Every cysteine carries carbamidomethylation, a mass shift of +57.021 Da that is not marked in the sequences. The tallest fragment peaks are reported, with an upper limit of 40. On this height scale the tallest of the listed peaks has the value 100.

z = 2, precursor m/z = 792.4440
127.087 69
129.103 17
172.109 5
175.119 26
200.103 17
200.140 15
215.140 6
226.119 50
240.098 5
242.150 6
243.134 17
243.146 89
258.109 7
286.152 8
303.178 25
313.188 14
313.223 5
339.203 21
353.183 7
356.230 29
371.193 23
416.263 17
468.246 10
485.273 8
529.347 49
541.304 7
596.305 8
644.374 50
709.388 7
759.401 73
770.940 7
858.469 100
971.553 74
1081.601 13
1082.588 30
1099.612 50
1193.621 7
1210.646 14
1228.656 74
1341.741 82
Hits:
1. AK(carb)LEQLVDDLIQR (confidence 75%)
2. (carb)-AKLEQLVDDLIQR (confidence 15%)
These differ only in where the modification sits.
Protein: Chaperone protein DnaK (dnaK, A0A0S4KWA8); Protein positions: 298-310; Taxon: Candidatus Nitrospira; Measured neutral mass: 1582.873 Da
Ion assignments under the best match:
858.469,y7
243.146,b2
1341.741,y11
971.553,y8
1228.656,y10
759.401,y6
644.374,y5
1099.612,y9
226.119,b2-NH3
529.347,y4
1082.588,y9-NH3
356.230,b3
175.119,y1
303.178,y2
371.193,int LEQ
339.203,b3-NH3
243.134,int LE
416.263,y3
1210.646,y10-H2O
1081.601,y9-H2O
468.246,b4-NH3
596.305,b5-NH3
485.273,b4
286.152,y2-NH3
709.388,b6-NH3
541.304,y9-H2O^2
353.183,int LEQ-H2O
258.109,int EQ
215.140,int LE-CO
242.150,int QL
240.098,int EQ-H2O

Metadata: Sample organism: Candidatus Nitrospira inopinata. The protease used was trypsin. Recorded with HCD fragmentation (instrument: Q Exactive HF).